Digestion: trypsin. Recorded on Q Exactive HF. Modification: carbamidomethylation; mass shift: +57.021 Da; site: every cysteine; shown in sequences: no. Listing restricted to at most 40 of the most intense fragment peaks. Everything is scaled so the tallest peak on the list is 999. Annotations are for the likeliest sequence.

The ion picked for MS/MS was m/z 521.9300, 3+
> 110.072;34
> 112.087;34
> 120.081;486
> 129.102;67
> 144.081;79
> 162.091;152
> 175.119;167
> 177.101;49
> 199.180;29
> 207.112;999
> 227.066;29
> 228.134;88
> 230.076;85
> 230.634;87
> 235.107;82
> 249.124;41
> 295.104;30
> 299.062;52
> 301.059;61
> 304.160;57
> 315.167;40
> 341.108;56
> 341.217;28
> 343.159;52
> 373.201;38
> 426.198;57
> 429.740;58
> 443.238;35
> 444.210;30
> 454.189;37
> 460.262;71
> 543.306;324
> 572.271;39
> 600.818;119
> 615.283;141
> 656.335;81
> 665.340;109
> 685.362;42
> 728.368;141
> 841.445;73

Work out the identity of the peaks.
{"y1": 175.119, "y2": 304.160, "y3": 460.262, "y3^2+": 230.634, "y6^2+": 373.201, "y7^2+": 429.740, "y10^2+": 543.306, "y11^2+": 600.818, "y12^2+": 665.340, "b2": 235.107, "y3-17": 443.238, "y5-17": 615.283, "y6-17": 728.368, "y7-17": 841.445, "y12-18^2+": 656.335, "a2": 207.112, "int(GGL)": 228.134, "int(DGG)": 230.076, "int(GGLL)": 341.217, "int(DGGL)": 343.159, "immonium R-17": 112.087, "immonium F": 120.081}

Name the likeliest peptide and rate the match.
{"SFEDGGLLLGDRER": "99%"}